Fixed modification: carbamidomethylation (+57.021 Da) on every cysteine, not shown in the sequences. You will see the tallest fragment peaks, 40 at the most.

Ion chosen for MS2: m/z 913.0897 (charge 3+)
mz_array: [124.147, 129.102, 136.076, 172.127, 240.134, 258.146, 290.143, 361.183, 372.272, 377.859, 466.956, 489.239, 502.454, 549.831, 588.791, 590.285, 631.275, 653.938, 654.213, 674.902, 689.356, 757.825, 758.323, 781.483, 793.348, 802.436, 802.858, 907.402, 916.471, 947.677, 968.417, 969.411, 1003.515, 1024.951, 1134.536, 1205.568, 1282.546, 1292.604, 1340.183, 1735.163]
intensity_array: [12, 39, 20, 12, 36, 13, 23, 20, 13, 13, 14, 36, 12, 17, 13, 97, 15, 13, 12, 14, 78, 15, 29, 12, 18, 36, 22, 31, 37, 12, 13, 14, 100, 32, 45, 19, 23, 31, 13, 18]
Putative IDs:
  EKPNYGQSQYSYSAMSNLVTQADR (secure)
Chemical formula: C116H177N33O42S
Monoisotopic mass: 2736.2450 Da
Precursor mass error: +0.8 ppm
Matched intensity: 72%
Backbone bonds with an ion: 13 of 23
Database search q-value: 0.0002
Source protein: Pre-mRNA-splicing factor brr2 (brr2, Q9UT24)
Position in protein: 21-44
Species: Schizosaccharomyces pombe
Observed mass: 2736.247 Da
Stretches of unproven order: E1-K2, P3-S11, D23-R24
Explained peaks:
ion	m/z
y9	1003.515
y5	590.285
y6	689.356
y10	1134.536
y8	916.471
y4	489.239
y7	802.436
b2-H2O	240.134
b18^2	1024.951
precursor-NH3^3	907.402
y12	1292.604
b13-NH3^2	758.323
b11	1282.546
y2	290.143
immonium Y	136.076
y3	361.183
y11	1205.568
b14-H2O^2	793.348
b13-H2O^2	757.825
b17^2	968.417
b2	258.146

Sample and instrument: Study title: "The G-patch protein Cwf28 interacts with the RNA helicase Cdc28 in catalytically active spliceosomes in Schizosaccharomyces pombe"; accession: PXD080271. The sample was sourced from Schizosaccharomyces pombe. Recorded for this sample: strain: h- cwf28-TAP::KanMX4; genotype: Cwf28 C-terminally TAP-tagged; material: tandem affinity purification eluate from cells; treatment: bait: Cwf28-TAP; medium: YE + 5S, 32 °C; extract: tandem affinity purification, tryptic digest. Protease for the digest: trypsin. Fragment spectra were generated by HCD and measured on LTQ Orbitrap Elite.